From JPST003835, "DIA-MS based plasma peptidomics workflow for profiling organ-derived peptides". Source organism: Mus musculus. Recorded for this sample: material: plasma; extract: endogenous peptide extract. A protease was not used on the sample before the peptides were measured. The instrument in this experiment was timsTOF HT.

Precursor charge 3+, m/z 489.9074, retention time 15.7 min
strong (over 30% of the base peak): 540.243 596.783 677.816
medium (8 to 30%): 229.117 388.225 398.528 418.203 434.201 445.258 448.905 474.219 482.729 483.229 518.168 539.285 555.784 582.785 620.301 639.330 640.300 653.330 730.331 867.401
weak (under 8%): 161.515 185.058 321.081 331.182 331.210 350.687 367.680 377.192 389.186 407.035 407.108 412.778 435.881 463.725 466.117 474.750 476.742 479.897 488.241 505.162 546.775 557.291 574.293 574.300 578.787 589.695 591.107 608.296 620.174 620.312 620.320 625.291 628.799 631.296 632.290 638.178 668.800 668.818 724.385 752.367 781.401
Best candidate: LDELSERHPDLSG
Chance of being right: 99%
PTMs: none; Formula: C61H98N18O24; Monoisotopic mass: 1466.7001 Da; Mass error: +0.2 ppm; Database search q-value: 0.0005; Observed mass: 1466.700 Da
Assigned peaks: {"y12(2+)": 677.82, "b10(2+)": 596.78, "y11(2+)": 620.30, "b2": 229.12, "b11(2+)": 653.33, "y10(2+)": 555.78, "y12-18(2+)": 668.82, "y7": 781.40, "y5": 488.24, "y6": 625.29, "y10-18(2+)": 546.78}